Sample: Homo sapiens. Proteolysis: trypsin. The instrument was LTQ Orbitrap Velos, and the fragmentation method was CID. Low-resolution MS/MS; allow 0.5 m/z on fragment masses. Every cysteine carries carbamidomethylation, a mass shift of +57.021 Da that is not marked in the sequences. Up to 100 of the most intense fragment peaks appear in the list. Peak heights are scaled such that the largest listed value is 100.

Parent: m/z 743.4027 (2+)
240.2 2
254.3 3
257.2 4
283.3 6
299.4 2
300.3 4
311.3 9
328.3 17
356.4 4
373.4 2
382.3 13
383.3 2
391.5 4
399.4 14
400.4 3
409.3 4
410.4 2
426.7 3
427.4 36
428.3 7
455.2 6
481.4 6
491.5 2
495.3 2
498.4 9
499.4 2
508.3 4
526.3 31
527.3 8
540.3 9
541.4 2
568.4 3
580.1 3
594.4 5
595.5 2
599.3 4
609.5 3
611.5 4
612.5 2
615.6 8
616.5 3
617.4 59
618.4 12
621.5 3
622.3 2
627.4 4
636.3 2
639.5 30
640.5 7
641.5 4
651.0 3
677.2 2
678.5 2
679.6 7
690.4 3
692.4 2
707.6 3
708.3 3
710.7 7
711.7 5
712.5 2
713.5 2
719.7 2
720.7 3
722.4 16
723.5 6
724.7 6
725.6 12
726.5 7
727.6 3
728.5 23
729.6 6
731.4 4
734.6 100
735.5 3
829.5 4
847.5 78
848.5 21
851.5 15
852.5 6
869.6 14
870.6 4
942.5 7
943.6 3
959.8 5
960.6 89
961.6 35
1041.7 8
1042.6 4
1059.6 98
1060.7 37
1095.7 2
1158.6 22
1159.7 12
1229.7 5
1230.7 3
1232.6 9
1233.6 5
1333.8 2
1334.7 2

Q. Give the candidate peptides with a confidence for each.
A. AGGAAVVITEPEHTK(+6.02) (near certain, 99%)

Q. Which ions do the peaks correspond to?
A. 254.3 [y2], 617.4 [y5], 847.5 [y7], 960.6 [y8], 1059.6 [y9], 1158.6 [y10], 1229.7 [y11], 257.2 [b4], 328.3 [b5], 427.4 [b6], 526.3 [b7], 639.5 [b8], 869.6 [b10], 1095.7 [b12], 1232.6 [b13], 1333.8 [b14], 728.5 [y6-H2O], 829.5 [y7-H2O], 942.5 [y8-H2O], 1041.7 [y9-H2O], 311.3 [b5-NH3], 409.3 [b6-H2O], 508.3 [b7-H2O], 621.5 [b8-H2O], 722.4 [b9-H2O], 851.5 [b10-H2O], 300.3 [a5], 399.4 [a6], 498.4 [a7], 611.5 [a8], 734.6 [precursor-H2O^2], 428.3 [b6 iso1], 527.3 [b7 iso1], 618.4 [y5 iso1], 640.5 [b8 iso1], 723.5 [b9-H2O iso1], 729.6 [y6-H2O iso1], 848.5 [y7 iso1], 852.5 [b10-H2O iso1], 870.6 [b10 iso1], 961.6 [y8 iso1], 1060.7 [y9 iso1], 1159.7 [y10 iso1], 1230.7 [y11 iso1], 1233.6 [b13 iso1], 1334.7 [b14 iso1]

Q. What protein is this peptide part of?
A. Protein RCC2 (RCC2, Q9P258), residues 78 to 92.